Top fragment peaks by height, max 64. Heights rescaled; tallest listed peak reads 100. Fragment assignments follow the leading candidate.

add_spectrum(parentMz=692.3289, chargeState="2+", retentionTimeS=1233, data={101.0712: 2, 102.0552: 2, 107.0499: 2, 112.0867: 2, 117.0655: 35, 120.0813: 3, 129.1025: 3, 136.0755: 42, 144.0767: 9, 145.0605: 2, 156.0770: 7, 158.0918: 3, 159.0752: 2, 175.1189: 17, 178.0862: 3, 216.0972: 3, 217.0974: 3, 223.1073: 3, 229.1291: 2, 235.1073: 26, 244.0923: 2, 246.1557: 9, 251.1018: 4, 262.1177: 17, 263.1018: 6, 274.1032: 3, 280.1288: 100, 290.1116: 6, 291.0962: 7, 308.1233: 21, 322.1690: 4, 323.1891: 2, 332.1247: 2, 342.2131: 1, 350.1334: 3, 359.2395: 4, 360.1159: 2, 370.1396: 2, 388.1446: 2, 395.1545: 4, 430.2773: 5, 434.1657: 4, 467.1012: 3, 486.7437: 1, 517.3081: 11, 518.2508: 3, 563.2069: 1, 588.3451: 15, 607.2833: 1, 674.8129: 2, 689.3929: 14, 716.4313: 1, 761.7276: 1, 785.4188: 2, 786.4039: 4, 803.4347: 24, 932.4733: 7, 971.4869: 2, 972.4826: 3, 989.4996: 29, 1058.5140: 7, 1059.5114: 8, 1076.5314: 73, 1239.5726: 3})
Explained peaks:
175.1189 → y1+ +R
246.1557 → y2+ +A
359.2395 → y3+ +I
430.2773 → y4+ +A
517.3081 → y5+ +S
588.3451 → y6+ +A
689.3929 → y7+ +T
803.4347 → y8+ +N
932.4733 → y9+ +E
989.4996 → y10+ +G
1076.5314 → y11+ +S
145.0605 → b1+ +[Carbamidomethyl]-S
308.1233 → b2+ +Y
395.1545 → b3+ +S
158.0918 → y1-NH3+
229.1291 → y2-NH3+
342.2131 → y3-NH3+
785.4188 → y8-H2O+
786.4039 → y8-NH3+
971.4869 → y10-H2O+
486.7437 → y10-NH3++
1058.5140 → y11-H2O+
1059.5114 → y11-NH3+
290.1116 → b2-H2O+
434.1657 → b4-H2O+
563.2069 → b5-H2O+
117.0655 → a1+
280.1288 → a2+
159.0752 → internal AS
216.0972 → internal NT
223.1073 → internal YS-CO
244.0923 → internal EN
251.1018 → internal YS
274.1032 → internal SGE
388.1446 → internal SGEN
102.0552 → Imm-E
112.0867 → Imm-R-NH3
136.0755 → Imm-Y
Interpretation: [Carbamidomethyl]-SYSGENTASAIAR - 0.75; something else - 0.25
Observed mass: 1382.643 Da

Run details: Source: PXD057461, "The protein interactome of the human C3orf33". Species sampled: Homo sapiens. Conditions of this sample: strain: U2OS; material: cells; genotype: stable expression of 3xFlag-tagged C3orf33; treatment: anti-Flag affinity purification; medium: DMEM high glucose with 10% FBS; extract: anti-Flag bead eluate (3xFlag peptide competition). The enzyme used for digestion was trypsin. Spectra were acquired on Q Exactive.